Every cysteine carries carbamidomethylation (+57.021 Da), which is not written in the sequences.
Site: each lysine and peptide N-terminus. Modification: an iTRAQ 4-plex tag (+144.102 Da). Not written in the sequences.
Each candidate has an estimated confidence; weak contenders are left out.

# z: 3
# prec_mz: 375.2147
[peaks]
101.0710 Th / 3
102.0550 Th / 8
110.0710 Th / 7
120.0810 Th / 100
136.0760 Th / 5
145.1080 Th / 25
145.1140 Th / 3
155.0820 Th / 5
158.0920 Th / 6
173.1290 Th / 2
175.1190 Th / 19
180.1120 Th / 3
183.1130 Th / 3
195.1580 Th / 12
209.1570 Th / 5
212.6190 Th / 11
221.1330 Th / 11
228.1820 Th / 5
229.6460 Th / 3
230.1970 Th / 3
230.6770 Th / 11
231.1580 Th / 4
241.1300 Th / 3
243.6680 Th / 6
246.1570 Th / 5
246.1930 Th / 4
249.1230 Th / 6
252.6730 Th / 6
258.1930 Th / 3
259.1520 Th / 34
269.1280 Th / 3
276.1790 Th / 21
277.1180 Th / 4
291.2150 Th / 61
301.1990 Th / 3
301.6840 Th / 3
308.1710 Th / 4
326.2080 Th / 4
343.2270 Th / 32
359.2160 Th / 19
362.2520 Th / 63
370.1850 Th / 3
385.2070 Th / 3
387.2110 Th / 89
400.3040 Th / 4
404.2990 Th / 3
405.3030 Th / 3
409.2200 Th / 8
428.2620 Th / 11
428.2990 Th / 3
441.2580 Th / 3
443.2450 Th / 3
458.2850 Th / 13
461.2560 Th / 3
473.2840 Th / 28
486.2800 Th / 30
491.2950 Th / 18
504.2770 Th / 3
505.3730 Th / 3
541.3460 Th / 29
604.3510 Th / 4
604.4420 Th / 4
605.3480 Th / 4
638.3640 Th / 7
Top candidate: NQVFEAK, 99%
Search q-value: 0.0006 | Protein: Glutathione S-transferase Mu 7 (Gstm7, Q80W21) | Residues: 167-173 | Protein's organism: Mus musculus | Precursor neutral mass: 1122.622 Da | Residues the ladder does not order: none
Interpreted peaks: F immonium at 120.0810; b2 at 387.2110; y2 at 362.2520; y1 at 291.2150; b1 at 259.1520; b3 at 486.2800; y3-H2O at 473.2840; cleaved tag at 145.1080; a2 at 359.2160; y3 at 491.2950; a3 at 458.2850; E immonium at 102.0550; y4 at 638.3640; internal FE-CO at 249.1230; a1 at 231.1580; internal FE at 277.1180; Q immonium at 101.0710; b2-NH3 at 370.1850

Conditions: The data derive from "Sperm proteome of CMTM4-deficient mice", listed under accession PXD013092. This sample is of Mus musculus origin. The protein sample was treated with trypsin for digestion. The measurements were made on Q Exactive.